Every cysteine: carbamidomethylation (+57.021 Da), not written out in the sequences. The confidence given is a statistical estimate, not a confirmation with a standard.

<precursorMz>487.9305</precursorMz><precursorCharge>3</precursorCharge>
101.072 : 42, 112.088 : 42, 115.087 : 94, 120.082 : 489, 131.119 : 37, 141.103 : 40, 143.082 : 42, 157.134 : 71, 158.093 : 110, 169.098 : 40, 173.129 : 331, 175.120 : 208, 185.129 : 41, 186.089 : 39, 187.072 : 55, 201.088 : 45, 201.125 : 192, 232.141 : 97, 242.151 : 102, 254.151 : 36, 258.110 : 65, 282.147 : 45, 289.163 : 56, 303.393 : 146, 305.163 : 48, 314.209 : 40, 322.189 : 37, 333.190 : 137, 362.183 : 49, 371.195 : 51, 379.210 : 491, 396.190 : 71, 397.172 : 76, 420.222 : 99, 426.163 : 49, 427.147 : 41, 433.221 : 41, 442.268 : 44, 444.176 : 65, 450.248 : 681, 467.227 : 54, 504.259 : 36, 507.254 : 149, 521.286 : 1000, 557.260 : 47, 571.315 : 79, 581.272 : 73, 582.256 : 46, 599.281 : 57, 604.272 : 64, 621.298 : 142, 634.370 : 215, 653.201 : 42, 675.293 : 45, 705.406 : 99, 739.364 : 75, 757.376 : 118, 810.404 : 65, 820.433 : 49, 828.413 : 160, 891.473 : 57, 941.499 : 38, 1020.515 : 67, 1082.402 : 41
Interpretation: SLLQEADALAAGFR (secure, 99%)
Mods: none | Mass error: +5.0 ppm | Intensity explained: 76% | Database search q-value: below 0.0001 | Protein match: Medium-chain acyl-CoA ligase ACSF2, mitochondrial (Acsf2, Q9VMR6) | Protein positions: 79-92 | Species: Drosophila melanogaster | Measured neutral mass: 1460.770 Da
Identified fragments:
Q immonium	101.072
R-NH3 immonium	112.088
int(AA-CO)	115.087
F immonium	120.082
int(AA)	143.082
int(AL-CO)	157.134
y1-NH3+	158.093
a2+	173.129
y1+	175.120
int(AL)	185.129
int(AD)	187.072
int(EA)	201.088
b2+	201.125
int(LQ)	242.151
int(QE)	258.110
y2-NH3+	305.163
b3+	314.209
y2+	322.189
y3-NH3+	362.183
int(LQE)	371.195
y3+	379.210
y4-NH3+	433.221
b4+	442.268
int(QEAD)	444.176
y4+	450.248
y5-NH3+	504.259
y5+	521.286
b5+	571.315
y6+	634.370
y7+	705.406
b7-H2O+	739.364
b7+	757.376
b8-H2O+	810.404
y8+	820.433
b8+	828.413
y9+	891.473
b9+	941.499
y10+	1020.515

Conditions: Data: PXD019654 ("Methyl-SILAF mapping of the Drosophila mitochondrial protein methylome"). This one is from Drosophila melanogaster. The proteins had been digested by trypsin. Fragmentation type: HCD.